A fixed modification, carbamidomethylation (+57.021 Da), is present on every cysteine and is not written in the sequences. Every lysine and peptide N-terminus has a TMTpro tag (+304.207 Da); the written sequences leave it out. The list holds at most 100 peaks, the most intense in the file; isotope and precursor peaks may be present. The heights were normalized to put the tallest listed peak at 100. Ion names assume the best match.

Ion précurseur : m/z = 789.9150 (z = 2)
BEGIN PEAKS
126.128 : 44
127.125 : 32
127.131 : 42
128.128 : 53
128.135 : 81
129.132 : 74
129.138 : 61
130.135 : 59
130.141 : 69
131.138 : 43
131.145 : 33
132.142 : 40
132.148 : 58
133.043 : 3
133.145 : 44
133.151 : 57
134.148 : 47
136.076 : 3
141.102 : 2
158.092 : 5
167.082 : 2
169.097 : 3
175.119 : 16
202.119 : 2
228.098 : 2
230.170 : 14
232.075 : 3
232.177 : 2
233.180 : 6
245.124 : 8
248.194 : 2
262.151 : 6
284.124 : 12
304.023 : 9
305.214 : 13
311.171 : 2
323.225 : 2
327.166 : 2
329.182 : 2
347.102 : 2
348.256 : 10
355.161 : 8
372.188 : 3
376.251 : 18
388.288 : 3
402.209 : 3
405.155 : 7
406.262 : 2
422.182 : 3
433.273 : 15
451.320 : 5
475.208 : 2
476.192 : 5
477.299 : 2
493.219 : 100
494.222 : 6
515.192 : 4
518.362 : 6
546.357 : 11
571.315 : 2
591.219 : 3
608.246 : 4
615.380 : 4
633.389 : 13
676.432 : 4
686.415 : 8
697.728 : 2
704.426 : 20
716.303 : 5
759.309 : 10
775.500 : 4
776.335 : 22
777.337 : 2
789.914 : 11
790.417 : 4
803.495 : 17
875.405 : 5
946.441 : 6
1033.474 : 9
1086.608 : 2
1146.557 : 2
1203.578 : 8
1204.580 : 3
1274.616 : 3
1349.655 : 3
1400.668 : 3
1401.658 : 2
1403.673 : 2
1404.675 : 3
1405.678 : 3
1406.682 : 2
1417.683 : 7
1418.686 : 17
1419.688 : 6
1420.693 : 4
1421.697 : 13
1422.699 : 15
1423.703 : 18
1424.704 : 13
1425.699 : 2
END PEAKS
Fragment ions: 126.128 (reporter), 127.125 (reporter), 127.131 (reporter), 128.128 (reporter), 128.135 (reporter), 129.132 (reporter), 129.138 (reporter), 130.135 (reporter), 130.141 (reporter), 131.138 (reporter), 131.145 (reporter), 132.142 (reporter), 132.148 (reporter), 133.043 (Imm-C(cam)), 133.145 (reporter), 133.151 (reporter), 134.148 (reporter), 141.102 (PA-CO internal), 158.092 (y(1)-NH3), 169.097 (PA internal), 175.119 (y(1)), 232.075 (AC internal), 245.124 (y(2)-NH3), 262.151 (y(2)), 284.124 (PAD internal), 305.214 (cleaved tag), 329.182 (GLSA internal), 347.102 (DAC internal), 348.256 (a(1)), 355.161 (PADA internal), 376.251 (b(1)), 405.155 (y(3)-NH3), 422.182 (y(3)), 433.273 (b(2)), 475.208 (y(4)-H2O), 476.192 (y(4)-NH3), 493.219 (y(4)), 494.222 (y(4) iso1), 515.192 (PADAC internal), 518.362 (a(3)), 546.357 (b(3)), 591.219 (y(5)-NH3), 608.246 (y(5)), 615.380 (b(4)-H2O), 633.389 (b(4)), 676.432 (a(5)), 686.415 (b(5)-H2O), 704.426 (b(5)), 759.309 (y(7)-NH3), 775.500 (a(6)), 776.335 (y(7)), 777.337 (y(7) iso1), 789.914 (precursor++), 790.417 (precursor++ iso1), 803.495 (b(6)), 875.405 (y(8)), 946.441 (y(9)), 1033.474 (y(10)), 1086.608 (b(9)), 1146.557 (y(11)), 1203.578 (y(12)), 1204.580 (y(12) iso1)
Plausible peptides: {"AGLSAVPADACSR": "confident"}
Mods: only the fixed ones
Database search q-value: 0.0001
Observed mass: 1577.815 Da

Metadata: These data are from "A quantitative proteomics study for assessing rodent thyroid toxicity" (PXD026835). Sample source (organism): Rattus norvegicus. Conditions of this sample: strain: Wistar (RjHan:WI), male; material: liver; fraction: 2. Cleavage enzyme: trypsin. Instrument and fragmentation method: Q Exactive HF, HCD.